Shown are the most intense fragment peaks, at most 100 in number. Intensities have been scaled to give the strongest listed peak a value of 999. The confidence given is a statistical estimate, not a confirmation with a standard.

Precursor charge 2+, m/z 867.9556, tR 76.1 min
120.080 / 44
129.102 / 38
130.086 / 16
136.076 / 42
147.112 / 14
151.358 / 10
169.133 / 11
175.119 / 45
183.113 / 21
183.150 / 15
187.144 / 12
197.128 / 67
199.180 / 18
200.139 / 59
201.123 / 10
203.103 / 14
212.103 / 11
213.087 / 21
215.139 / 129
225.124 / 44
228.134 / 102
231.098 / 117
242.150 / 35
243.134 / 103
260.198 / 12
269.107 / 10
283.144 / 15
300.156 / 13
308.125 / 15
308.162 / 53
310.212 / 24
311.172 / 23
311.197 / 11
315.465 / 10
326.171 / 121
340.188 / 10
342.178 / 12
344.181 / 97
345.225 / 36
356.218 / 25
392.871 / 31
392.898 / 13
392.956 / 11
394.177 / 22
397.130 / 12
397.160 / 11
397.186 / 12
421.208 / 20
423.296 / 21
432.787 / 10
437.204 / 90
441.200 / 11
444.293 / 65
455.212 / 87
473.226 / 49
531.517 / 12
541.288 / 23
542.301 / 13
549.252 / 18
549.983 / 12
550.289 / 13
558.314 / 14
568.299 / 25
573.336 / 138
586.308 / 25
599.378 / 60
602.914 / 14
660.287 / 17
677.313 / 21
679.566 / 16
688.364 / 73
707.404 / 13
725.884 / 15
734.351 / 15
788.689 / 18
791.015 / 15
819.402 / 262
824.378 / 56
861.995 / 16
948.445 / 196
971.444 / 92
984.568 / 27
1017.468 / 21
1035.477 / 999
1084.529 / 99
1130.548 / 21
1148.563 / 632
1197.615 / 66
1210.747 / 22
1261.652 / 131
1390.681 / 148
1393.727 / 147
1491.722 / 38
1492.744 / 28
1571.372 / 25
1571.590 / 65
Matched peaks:
immonium F: 120.080
y1-H2O: 129.102
y1-NH3: 130.086
y1: 147.112
a2: 200.139
b2: 228.134
b3: 342.178
y5: 549.252
y6-NH3: 660.287
y6: 677.313
y12-H2O^2: 688.364
y7: 824.378
y8: 971.444
y9: 1084.529
y10: 1197.615
y12: 1393.727
Match: NLNPVILFFQSEGEK, 90%
PTMs: none | Formula: C80H123N19O24 | Explained intensity: 16% | Bond coverage: 9 of 14 | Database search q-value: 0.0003
Likely also present: ELTELLSEMDEVGLR [z=2] - y1 175.119, b2 243.134, b3 344.181, y3 345.225, y4 444.293, b4 473.226, y5 573.336, b5 586.308, y7 819.402, y8 948.445, y9 1035.477, y10 1148.563, y11 1261.652, y12 1390.681

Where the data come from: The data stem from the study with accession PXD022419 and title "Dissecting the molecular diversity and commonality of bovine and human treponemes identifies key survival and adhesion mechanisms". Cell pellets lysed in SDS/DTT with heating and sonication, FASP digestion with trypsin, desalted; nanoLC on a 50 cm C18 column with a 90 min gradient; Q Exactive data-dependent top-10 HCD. Conditions of this sample: organism: Treponema phagedenis; material: cell pellet. Proteins were proteolysed with trypsin. Which instrument? Q Exactive.